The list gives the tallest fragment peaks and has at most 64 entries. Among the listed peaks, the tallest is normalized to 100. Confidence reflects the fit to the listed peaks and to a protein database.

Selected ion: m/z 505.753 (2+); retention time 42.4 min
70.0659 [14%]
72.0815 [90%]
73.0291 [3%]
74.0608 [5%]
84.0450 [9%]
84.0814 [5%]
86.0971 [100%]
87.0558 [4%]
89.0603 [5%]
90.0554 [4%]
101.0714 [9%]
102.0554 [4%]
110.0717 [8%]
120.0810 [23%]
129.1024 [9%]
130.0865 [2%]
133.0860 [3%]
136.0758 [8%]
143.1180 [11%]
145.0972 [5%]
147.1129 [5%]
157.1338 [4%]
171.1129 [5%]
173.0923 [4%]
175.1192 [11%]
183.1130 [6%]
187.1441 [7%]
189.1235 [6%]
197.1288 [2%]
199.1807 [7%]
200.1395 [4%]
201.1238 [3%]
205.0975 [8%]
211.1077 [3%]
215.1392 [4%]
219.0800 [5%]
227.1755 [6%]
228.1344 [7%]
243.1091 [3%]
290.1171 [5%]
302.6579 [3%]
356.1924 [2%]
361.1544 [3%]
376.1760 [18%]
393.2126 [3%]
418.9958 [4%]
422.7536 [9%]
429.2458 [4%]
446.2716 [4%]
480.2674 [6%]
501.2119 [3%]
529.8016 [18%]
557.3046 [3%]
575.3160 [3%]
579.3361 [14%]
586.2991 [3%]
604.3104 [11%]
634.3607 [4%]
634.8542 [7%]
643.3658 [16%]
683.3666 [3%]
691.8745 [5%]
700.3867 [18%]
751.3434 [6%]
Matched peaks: y1 +A (90.0554), y2 +V (189.1235), b2 +FG (205.0975), b7 (604.3104), b8 +M[+15.9949] (751.3434), y2-H2O (171.1129), b7-H2O (586.2991), internal AAM[+15.9949] (290.1171), internal AAAM[+15.9949] (361.1544), imm(V) (72.0815), imm(F) (120.0810)
Proposed peptides:
1. FGVSAAAM[+15.9949]AVA (75%)
Measured neutral mass: 1009.491 Da

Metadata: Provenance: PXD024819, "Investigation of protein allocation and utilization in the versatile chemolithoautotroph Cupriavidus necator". Source species: Cupriavidus necator H16. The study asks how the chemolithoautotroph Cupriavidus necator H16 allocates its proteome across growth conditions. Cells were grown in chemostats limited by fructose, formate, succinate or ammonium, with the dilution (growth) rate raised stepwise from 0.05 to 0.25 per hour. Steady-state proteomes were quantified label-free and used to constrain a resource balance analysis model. Experimental condition: strain: H16 (DSM 428); genome: GCA_000009285.2; material: whole cells; setting: chemostat steady state; medium: minimal medium, ammonium limitation (fructose carbon source); dilution rate: 0.25 per hour. Digestion protease: trypsin. Precursors were fragmented using HCD; instrument: Q Exactive HF.